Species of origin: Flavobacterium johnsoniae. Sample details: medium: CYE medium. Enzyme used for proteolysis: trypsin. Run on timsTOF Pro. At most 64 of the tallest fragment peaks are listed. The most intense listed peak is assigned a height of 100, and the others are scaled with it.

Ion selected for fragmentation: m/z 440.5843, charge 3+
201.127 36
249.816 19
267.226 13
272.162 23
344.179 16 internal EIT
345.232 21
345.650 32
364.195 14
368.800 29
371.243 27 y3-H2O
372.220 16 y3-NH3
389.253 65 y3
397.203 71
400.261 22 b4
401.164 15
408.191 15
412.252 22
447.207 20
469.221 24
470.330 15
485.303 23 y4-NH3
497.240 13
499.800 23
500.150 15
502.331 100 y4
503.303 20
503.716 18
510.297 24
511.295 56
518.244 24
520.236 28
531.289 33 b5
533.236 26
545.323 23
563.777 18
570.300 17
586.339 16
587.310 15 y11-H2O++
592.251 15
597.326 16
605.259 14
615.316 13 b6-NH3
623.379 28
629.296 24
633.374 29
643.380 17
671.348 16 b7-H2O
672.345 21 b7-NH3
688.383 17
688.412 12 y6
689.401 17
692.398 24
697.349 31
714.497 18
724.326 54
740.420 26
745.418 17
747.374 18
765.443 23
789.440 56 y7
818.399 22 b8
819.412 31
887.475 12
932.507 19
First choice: KSLAMTGEITLR, good, 90%
Elemental formula: C56H102N16O18S
Calculated monoisotopic mass: 1318.7279 Da
Intensity explained: 29%
Protein match: Lon protease (lon, A5FG89)
Taxon: Flavobacterium johnsoniae
Observed mass: 1318.731 Da
Order taken from the database: K1-A4, G7-E8, T10-R12